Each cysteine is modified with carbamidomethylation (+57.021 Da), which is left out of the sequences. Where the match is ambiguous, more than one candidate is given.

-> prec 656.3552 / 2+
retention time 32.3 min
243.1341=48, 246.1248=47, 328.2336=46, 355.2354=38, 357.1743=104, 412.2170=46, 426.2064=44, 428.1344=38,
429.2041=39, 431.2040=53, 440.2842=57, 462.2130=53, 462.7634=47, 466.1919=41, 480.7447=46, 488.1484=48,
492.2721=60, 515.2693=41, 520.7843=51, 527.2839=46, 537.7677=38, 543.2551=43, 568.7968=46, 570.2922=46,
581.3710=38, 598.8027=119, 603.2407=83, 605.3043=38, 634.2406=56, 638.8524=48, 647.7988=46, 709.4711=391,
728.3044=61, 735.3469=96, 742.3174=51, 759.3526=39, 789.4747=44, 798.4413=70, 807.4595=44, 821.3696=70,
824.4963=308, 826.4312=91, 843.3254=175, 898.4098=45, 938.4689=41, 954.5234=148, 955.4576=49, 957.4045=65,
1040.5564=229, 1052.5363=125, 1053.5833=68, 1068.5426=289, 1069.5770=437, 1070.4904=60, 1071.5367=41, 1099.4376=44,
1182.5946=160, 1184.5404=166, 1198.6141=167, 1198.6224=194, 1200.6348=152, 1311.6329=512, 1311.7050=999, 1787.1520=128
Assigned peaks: {"440.2842": "y4", "709.4711": "y6 +LR", "355.2354": "y6²⁺", "824.4963": "y7 +D", "1069.5770": "y9 +NM", "1198.6224": "y10 +E", "243.1341": "b2 +IE", "357.1743": "b3 +N", "603.2407": "b5 +MD", "1068.5426": "b9", "807.4595": "y7-NH3", "1052.5363": "y9-NH3", "1040.5564": "a9", "1311.7050": "precursor"}
Top hit: IENMDLRPVPK
Assignment confidence: near certain, 99%
Mods: none
Formula: C57H98N16O17S
Monoisotopic mass: 1310.7017 Da
Precursor error: -4.4 ppm
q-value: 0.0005
Precursor neutral mass: 1310.696 Da
Residues the ladder does not order: L6-R7, P8-V9, P10-K11

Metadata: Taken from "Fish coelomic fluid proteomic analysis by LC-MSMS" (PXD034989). Digest: trypsin. The mass spectrometer used for acquisition was timsTOF Pro.